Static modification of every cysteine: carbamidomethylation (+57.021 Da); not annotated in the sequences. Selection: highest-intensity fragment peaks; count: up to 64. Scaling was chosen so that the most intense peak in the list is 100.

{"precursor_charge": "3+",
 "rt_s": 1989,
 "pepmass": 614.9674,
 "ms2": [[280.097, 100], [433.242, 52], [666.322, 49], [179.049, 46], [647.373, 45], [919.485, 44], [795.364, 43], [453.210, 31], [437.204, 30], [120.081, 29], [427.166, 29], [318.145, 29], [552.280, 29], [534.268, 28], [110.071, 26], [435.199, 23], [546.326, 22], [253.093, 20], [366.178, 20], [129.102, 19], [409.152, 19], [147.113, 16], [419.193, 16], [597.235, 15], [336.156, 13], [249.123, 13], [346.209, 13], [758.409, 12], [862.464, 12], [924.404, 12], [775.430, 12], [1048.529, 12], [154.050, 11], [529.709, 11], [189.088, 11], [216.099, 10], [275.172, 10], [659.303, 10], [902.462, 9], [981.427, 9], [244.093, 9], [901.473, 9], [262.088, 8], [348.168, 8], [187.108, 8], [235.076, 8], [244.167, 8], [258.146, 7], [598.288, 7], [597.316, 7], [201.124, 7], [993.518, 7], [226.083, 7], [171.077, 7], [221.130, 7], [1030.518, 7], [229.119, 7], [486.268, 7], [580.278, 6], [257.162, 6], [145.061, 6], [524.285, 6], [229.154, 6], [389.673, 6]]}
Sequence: HDLSVNEEGSQTISAQK (confidence 0.99)
Calculated monoisotopic mass: 1841.8755 Da; Precursor error: +2.6 ppm; Intensity explained: 59%; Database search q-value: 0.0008; Protein match: Elastase 3 like isoform X1 (ela3l, A0A8M9QDY3); Protein positions: 88-104; Neutral mass: 1841.880 Da; Order not shown by the fragments: H1-D2
Fragment ions:
147.113  y(1)
275.172  y(2)
346.209  y(3)
433.242  y(4)
546.326  y(5)
647.373  y(6)
775.430  y(7)
862.464  y(8)
919.485  y(9)
1048.529  y(10)
253.093  b(2)
366.178  b(3)
453.210  b(4)
552.280  b(5)
666.322  b(6)
795.364  b(7)
924.404  b(8)
981.427  b(9)
129.102  y(1)-H2O
257.162  y(2)-H2O
258.146  y(2)-NH3
758.409  y(7)-NH3
901.473  y(9)-H2O
902.462  y(9)-NH3
1030.518  y(10)-H2O
348.168  b(3)-H2O
435.199  b(4)-H2O
534.268  b(5)-H2O
389.673  b(7)-NH3++
524.285  a(5)
145.061  internal GS
187.108  internal SV
201.124  internal LS
216.099  internal SQ
226.083  internal NE-H2O
229.119  internal DL
244.093  internal NE
110.071  imm(H)

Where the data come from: Source species: Danio rerio. Protein cleavage by trypsin. Measured on Orbitrap Exploris 480 (HCD).